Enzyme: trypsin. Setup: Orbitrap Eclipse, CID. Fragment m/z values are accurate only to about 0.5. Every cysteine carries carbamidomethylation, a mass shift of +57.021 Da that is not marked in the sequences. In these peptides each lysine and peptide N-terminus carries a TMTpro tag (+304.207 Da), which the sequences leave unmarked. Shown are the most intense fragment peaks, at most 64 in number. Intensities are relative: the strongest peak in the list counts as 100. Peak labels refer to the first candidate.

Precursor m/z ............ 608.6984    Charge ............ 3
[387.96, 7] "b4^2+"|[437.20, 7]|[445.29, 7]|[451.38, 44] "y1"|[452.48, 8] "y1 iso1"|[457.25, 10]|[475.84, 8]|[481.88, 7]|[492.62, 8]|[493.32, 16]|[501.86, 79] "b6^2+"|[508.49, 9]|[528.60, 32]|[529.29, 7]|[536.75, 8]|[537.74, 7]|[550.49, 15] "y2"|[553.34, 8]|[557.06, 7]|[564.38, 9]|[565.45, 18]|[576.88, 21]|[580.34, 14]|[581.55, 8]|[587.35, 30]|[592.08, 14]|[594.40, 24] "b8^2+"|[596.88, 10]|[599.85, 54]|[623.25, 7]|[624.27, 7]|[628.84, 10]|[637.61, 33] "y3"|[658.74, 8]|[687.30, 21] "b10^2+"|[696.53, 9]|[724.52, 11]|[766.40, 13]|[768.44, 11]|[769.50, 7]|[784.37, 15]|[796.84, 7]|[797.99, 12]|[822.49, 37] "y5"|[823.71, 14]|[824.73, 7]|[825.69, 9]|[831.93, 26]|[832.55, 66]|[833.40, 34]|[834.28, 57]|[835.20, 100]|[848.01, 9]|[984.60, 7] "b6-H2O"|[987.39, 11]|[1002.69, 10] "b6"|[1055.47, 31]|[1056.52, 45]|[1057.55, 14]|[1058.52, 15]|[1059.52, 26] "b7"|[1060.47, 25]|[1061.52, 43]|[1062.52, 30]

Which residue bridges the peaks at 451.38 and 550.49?
The gap amounts to 99.11; the matching residue is valine (V) at residue mass 99.07.

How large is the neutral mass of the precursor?
Evaluating 3 × (m/z − 1.00728) gives 1823.073 Da.

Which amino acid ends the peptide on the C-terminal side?
Lysine, symbol K.

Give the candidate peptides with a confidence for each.
1. RALELDGQSVK - 95%